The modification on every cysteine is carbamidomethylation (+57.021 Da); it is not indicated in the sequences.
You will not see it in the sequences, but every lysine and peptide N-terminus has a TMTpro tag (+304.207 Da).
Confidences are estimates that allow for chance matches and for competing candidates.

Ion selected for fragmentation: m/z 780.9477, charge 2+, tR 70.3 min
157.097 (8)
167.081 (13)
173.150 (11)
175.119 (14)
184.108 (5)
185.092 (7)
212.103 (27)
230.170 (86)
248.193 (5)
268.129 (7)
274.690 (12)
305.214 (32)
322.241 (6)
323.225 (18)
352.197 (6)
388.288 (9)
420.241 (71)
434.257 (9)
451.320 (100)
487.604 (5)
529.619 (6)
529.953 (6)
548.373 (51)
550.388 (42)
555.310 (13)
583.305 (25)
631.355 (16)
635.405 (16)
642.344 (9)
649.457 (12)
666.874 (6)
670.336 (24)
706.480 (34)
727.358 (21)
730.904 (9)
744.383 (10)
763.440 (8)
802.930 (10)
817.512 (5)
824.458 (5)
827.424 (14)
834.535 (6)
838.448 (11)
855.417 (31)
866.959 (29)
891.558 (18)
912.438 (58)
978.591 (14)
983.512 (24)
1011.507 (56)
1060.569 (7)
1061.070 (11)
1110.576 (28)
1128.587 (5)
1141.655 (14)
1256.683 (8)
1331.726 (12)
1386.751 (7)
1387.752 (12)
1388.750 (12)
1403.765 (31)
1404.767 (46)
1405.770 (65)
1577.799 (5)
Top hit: DYSGQGVVK
Confidence in the match: very high
Other candidates: none found
Precursor mass error: +0.3 ppm | Share of listed intensity explained: 51% | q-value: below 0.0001 | From protein: WD repeat-containing protein 1 (WDR1, O75083) | Protein positions: 397-405 | Taxon: Homo sapiens | Observed mass: 1559.881 Da
Peak assignments: {"y1 +K": 451.320, "y2 +V": 550.388, "y3 +V": 649.457, "y4 +G": 706.480, "y5 +Q": 834.535, "y6 +G": 891.558, "y7 +S": 978.591, "y8 +Y": 1141.655, "b1 +D": 420.241, "b2 +Y": 583.305, "b3 +S": 670.336, "b4 +G": 727.358, "b5 +Q": 855.417, "b6 +G": 912.438, "b7 +V": 1011.507, "b8 +V": 1110.576, "y5-NH3": 817.512, "a2": 555.310, "a3": 642.344, "a5": 827.424, "a7": 983.512, "GV internal": 157.097, "tag ion": 305.214}

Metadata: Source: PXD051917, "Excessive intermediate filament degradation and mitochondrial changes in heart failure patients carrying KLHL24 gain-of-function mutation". This one is from Homo sapiens. The enzyme used for digestion was trypsin. Acquired on Orbitrap Exploris 480 with HCD.